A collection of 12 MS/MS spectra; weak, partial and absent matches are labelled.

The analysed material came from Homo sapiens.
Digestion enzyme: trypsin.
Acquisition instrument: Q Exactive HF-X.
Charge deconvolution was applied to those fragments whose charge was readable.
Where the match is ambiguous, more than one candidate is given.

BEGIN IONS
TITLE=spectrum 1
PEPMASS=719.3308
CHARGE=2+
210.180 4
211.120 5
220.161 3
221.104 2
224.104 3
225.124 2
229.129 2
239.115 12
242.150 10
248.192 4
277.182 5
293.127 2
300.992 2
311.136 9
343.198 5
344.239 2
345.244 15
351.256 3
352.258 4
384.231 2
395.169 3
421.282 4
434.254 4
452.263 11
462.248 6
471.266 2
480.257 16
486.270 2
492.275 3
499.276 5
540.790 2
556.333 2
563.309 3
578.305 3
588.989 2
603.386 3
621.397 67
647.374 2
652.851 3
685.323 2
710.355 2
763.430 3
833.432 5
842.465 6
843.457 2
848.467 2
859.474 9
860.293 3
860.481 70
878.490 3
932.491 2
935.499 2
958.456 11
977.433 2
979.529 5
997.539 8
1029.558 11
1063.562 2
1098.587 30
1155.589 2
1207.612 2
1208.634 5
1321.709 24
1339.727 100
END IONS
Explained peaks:
m/z 224.104: b3-H2O
m/z 248.192: y2
m/z 311.136: b4-H3PO4
m/z 345.244: y3
m/z 578.305: y13-H3PO4^2
m/z 647.374: y7
m/z 833.432: y9
m/z 932.491: y10
m/z 1029.558: y11
m/z 1098.587: y12-H3PO4
m/z 1155.589: y13-H3PO4
Best hit: SPGS(ph)PVGEGTGSPPK(+4)
Reliability: 85%
Alternative assignments: S(ph)PGSPVGEGTGSPPK(+4) (15%)
Modifications: phosphorylation on S4 and a SILAC label on K15 | Precursor error: -1.1 ppm | Protein: Alpha-adducin (ADD1, P35611) | Order not shown by the fragments: S1-S4, G7-E8, G9-S12, P14-K15

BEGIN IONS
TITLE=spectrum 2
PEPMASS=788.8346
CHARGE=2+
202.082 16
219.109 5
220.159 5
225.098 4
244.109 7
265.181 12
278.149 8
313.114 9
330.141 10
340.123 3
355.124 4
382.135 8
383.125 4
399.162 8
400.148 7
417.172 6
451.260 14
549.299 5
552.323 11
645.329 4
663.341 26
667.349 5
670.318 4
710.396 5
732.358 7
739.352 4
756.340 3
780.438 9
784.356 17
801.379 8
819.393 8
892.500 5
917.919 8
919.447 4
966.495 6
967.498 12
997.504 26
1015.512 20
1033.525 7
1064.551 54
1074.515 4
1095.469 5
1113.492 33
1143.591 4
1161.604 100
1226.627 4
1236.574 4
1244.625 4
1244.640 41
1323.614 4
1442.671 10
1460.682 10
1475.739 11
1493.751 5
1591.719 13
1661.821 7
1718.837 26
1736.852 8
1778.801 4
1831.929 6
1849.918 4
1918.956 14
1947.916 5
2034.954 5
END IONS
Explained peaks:
m/z 225.098: b2
m/z 340.123: b3
m/z 549.299: y4
m/z 756.340: b7-H2O
Best hit: HSDLFSSSS(ph)PWDK(+4)
Reliability: 15%
Alternative assignments: HSDLFS(ph)SSSPWDK(+4) (5%); HSDLFSS(ph)SSPWDK(+4) (5%)

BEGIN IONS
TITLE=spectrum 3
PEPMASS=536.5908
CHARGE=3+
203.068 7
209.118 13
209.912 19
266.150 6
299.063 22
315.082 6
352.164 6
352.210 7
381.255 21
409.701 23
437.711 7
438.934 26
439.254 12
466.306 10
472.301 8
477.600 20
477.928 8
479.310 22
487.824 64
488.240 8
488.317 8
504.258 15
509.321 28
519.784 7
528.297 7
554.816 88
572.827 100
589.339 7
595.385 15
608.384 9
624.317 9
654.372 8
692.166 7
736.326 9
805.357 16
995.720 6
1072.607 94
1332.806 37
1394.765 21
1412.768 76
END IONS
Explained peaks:
m/z 203.068: b2
m/z 381.255: y3
m/z 509.321: y4
m/z 608.384: y5
m/z 654.372: y11-H3PO4^2
m/z 736.326: b6
m/z 805.357: b7-H3PO4
Best hit: SDQR(+6)ENS(ph)PVQSIR(+6)
Reliability: 90%
Modifications: a heavy SILAC label on R4, phosphorylation on S7 and a heavy SILAC label on R13 | Precursor error: +0.2 ppm | Protein: Treslin (TICRR, Q7Z2Z1) | Order not shown by the fragments: S1-D2, Q3-N6, S7-P8, S11-R13

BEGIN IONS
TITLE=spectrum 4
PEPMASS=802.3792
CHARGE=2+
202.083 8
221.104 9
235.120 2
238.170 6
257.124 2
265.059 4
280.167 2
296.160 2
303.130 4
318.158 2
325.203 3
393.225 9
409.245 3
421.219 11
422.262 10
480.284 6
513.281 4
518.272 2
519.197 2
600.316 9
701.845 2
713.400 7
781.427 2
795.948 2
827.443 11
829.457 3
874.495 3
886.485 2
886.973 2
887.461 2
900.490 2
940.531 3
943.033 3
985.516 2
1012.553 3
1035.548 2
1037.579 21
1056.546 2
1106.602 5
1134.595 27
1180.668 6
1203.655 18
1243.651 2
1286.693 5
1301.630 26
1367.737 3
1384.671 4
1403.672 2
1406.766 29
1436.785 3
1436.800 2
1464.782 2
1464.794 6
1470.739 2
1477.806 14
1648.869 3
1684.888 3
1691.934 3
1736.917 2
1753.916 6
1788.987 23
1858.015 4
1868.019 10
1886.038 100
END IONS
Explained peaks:
m/z 202.083: b2
m/z 238.170: y2
m/z 303.130: b3
m/z 325.203: y3
m/z 513.281: y5
m/z 600.316: y6
m/z 701.845: y13^2
m/z 713.400: y7
m/z 827.443: y8
m/z 940.531: y9
m/z 1037.579: y10
m/z 1106.602: y11-H3PO4
m/z 1203.655: y12-H3PO4
m/z 1301.630: y12
m/z 1384.671: y13-H2O
Best hit: SNTPS(ph)PLNLSSTSSK(+4)
Reliability: 99%
Modifications: phosphorylation on S5 and a SILAC label on K15 | Precursor error: -0.1 ppm | Protein: Zinc finger E-box-binding homeobox 2 (ZEB2, O60315) | Order not shown by the fragments: S1-N2, P4-S5, S11-T12, S14-K15

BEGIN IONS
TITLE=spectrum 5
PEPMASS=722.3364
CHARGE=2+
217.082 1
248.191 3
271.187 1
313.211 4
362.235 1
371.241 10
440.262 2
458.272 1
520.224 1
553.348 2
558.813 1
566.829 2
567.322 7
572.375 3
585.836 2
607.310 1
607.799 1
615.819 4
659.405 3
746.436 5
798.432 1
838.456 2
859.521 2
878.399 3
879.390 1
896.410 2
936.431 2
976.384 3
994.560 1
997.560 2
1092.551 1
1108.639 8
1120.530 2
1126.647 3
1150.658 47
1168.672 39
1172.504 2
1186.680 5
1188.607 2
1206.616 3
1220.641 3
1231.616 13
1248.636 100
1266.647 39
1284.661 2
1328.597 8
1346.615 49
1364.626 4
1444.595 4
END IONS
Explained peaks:
m/z 217.082: b2
m/z 248.191: y2
m/z 362.235: y3
m/z 572.375: y5
m/z 659.405: y6
m/z 746.436: y7
m/z 859.521: y8
Best hit: TDNSS(ph)LSSPLNPK(+4)
Reliability: 60%
Alternative assignments: TDNS(ph)SLSSPLNPK(+4) (25%)
Protein: Tyrosine-protein kinase BAZ1B (BAZ1B, Q9UIG0)

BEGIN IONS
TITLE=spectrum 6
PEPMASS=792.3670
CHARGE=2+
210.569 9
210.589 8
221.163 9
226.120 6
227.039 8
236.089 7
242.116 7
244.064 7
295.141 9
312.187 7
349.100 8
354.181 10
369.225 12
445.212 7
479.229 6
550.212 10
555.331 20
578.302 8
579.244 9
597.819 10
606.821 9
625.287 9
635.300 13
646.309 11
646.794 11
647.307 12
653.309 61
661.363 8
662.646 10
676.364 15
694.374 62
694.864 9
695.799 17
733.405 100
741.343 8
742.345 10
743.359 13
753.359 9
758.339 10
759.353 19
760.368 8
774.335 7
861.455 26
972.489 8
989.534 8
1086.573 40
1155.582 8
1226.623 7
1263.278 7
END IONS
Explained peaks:
m/z 242.116: b3-H2O
m/z 578.302: y10-H3PO4^2
m/z 625.287: b7-H3PO4
m/z 733.405: y6
m/z 753.359: b8-H3PO4
m/z 861.455: y7
m/z 972.489: y8-NH3
m/z 989.534: y8
m/z 1086.573: y9
m/z 1155.582: y10-H3PO4
m/z 1226.623: y11-H3PO4
Best hit: SATAS(ph)PQQPQAQQR(+6)
Reliability: 90%
Modifications: phosphorylation on S5 and a heavy SILAC label on R14 | Precursor error: -0.1 ppm | Order not shown by the fragments: S1-S5, P9-R14

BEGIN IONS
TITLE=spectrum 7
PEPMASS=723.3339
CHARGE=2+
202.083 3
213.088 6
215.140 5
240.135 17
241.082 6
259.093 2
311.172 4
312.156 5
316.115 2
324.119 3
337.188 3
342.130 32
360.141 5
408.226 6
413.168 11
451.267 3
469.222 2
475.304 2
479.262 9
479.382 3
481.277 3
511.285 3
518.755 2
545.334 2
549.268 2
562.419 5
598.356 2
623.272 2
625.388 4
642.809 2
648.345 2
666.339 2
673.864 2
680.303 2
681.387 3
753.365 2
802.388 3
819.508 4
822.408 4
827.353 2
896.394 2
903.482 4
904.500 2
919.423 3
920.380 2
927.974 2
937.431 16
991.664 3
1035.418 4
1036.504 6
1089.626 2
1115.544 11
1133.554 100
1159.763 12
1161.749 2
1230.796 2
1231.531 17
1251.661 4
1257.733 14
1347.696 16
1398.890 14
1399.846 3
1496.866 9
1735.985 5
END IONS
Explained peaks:
m/z 215.140: b2
m/z 312.156: int. PVD
m/z 469.222: y9-H3PO4^2
m/z 511.285: y5-H3PO4
m/z 518.755: y10-H3PO4^2
m/z 648.345: y6-H3PO4
m/z 822.408: y8-H3PO4
m/z 920.380: y8
m/z 937.431: y9-H3PO4
m/z 1035.418: y9
m/z 1036.504: y10-H3PO4
m/z 1133.554: y11-H3PO4
m/z 1231.531: y11
Best hit: TLPVDSSHGFS(ph)SK(+4)
Reliability: 40%
Alternative assignments: TLPVDSSHGFSS(ph)K(+4) (40%)

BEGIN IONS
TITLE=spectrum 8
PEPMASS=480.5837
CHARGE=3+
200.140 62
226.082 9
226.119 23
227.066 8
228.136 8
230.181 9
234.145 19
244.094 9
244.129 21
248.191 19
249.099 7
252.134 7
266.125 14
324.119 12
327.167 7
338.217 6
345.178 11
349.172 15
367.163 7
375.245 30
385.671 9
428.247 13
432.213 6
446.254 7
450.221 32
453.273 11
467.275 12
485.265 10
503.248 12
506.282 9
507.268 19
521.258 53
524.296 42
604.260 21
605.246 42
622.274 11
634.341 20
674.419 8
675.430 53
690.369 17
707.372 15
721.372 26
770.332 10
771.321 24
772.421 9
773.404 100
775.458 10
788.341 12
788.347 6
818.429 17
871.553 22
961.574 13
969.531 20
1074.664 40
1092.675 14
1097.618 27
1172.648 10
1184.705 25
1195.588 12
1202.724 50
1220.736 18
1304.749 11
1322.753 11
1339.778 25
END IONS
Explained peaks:
m/z 200.140: a2
m/z 228.136: b2
m/z 230.181: y2-H2O
m/z 248.191: y2
m/z 338.217: y6-H3PO4^2
m/z 446.254: y4-H3PO4
m/z 485.265: y8^2
m/z 675.430: y6-H3PO4
m/z 773.404: y6
m/z 871.553: y8-H3PO4
m/z 969.531: y8
m/z 1195.588: y10-NH3
Best hit: NLQDPVPK(+4)ES(ph)PK(+4)
Reliability: 80%

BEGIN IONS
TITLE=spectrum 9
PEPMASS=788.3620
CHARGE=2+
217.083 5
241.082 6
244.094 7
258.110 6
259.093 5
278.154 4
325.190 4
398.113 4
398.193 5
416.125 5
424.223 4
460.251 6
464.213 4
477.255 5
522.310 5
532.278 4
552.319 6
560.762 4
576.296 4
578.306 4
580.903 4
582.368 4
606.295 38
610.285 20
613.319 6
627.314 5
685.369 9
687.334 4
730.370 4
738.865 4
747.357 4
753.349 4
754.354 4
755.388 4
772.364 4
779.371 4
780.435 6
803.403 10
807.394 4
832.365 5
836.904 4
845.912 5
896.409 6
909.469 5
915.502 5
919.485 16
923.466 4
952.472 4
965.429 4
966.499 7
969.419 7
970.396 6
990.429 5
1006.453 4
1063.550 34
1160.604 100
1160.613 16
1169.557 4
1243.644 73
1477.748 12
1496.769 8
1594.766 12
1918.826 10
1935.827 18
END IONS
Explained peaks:
m/z 325.190: y3
m/z 398.113: b3-H2O
m/z 416.125: b3
m/z 532.278: y11^2
m/z 552.319: y6
m/z 780.435: y8
m/z 909.469: y9
m/z 966.499: y10
m/z 1063.550: y11
m/z 1160.604: y12
m/z 1243.644: y13-H3PO4
Best hit: FST(ph)PPGELDGGISGR(+6)
Reliability: 65%
Alternative assignments: FS(ph)TPPGELDGGISGR(+6) (35%)
Protein: BCL11 transcription factor A (BCL11A, Q9H165)

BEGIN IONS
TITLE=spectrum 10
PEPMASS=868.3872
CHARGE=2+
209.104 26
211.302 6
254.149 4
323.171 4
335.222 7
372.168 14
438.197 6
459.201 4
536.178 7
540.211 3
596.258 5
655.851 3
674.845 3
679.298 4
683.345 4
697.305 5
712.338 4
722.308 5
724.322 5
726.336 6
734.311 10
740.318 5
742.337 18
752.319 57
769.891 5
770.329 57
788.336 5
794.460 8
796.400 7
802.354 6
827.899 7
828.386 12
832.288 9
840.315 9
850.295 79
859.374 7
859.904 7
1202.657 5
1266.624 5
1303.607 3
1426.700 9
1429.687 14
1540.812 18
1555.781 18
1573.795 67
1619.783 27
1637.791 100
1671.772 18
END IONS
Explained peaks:
m/z 209.104: b2
m/z 335.222: y3
m/z 372.168: b3
m/z 459.201: b4
m/z 596.258: b5
m/z 679.298: b6-H2O
m/z 697.305: b6
m/z 794.460: y7-H3PO4
m/z 859.374: precursor-H2O^2
m/z 1266.624: y11-H3PO4
m/z 1429.687: y12-H3PO4
Best hit: AHYSHTM(ox)PMR(+6)S(ph)PSK(+4)
Reliability: 85%
Modifications: oxidation on M7, a heavy SILAC label on R10, phosphorylation on S11 and a SILAC label on K14 | Precursor error: -1.0 ppm | Protein: Neuron navigator 1 (NAV1, Q8NEY1) | Order not shown by the fragments: A1-H2, M7-S11, P12-K14

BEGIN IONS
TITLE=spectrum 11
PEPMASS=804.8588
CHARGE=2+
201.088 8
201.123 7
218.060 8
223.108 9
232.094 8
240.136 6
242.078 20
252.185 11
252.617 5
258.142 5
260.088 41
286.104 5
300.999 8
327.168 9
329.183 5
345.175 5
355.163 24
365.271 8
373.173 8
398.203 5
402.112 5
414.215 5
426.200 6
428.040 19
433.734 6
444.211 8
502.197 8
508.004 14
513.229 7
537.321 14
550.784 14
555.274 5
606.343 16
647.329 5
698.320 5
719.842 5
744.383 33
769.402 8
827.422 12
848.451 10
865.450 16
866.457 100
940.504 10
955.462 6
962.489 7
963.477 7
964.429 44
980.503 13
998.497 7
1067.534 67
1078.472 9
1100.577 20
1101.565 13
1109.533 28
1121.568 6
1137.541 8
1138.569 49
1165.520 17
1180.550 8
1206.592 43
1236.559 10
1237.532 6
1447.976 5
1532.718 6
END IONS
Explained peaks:
m/z 201.123: int. SL
m/z 232.094: a3
m/z 242.078: b3-H2O
m/z 252.185: y2
m/z 260.088: b3
m/z 329.183: int. GSLA
m/z 345.175: a4
m/z 355.163: b4-H2O
m/z 365.271: y3
m/z 373.173: b4
m/z 426.200: b5-H2O
m/z 433.734: y8-H3PO4^2
m/z 444.211: b5
m/z 513.229: b6-H2O
m/z 537.321: y5
m/z 606.343: y6-H3PO4
m/z 769.402: y7-H3PO4
m/z 866.457: y8-H3PO4
m/z 964.429: y8
m/z 980.503: y9-H3PO4
m/z 1067.534: y10-H3PO4
m/z 1078.472: y9
m/z 1138.569: y11-H3PO4
m/z 1165.520: y10
m/z 1236.559: y11
Best hit: DGSLASNPYS(ph)GDLTK(+4)
Reliability: 99%
Modifications: phosphorylation on S10 and a SILAC label on K15 | Precursor error: +0.8 ppm | Protein: Ubiquitin-associated protein 2-like (UBAP2L, Q14157) | Order not shown by the fragments: D1-S3, P8-S10, G11-D12, T14-K15

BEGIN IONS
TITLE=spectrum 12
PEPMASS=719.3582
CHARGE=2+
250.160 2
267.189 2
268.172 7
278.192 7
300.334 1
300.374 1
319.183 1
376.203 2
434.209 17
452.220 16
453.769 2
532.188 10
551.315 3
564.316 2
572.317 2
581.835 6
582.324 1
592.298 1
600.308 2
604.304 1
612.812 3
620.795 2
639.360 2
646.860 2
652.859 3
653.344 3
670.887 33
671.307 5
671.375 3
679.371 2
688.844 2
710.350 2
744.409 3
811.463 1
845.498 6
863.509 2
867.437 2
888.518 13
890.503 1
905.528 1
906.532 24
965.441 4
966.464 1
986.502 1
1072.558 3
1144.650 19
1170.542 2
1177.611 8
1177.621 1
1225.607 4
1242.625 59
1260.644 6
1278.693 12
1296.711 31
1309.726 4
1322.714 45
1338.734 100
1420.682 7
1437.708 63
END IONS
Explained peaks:
m/z 250.160: b2
m/z 268.172: y2
m/z 319.183: b3-H3PO4
m/z 434.209: b4-H3PO4
m/z 453.769: y7^2
m/z 532.188: b4
m/z 710.350: precursor-H2O^2
m/z 888.518: y7-H2O
m/z 906.532: y7
m/z 1072.558: b9-H3PO4
m/z 1170.542: b9
m/z 1177.611: y10-H3PO4
m/z 1437.708: precursor
Best hit: R(+6)SS(ph)DPHR(+6)LESR(+6)
Reliability: 85%
Alternative assignments: R(+6)S(ph)SDPHR(+6)LESR(+6) (15%)
Modifications: a heavy SILAC label on R1, phosphorylation on S3, a heavy SILAC label on R7 and a heavy SILAC label on R11 | Precursor error: -0.1 ppm | Protein: Zinc finger protein 318 (ZNF318, Q5VUA4) | Order not shown by the fragments: R1-S2, S3-D4, P5-E9, S10-R11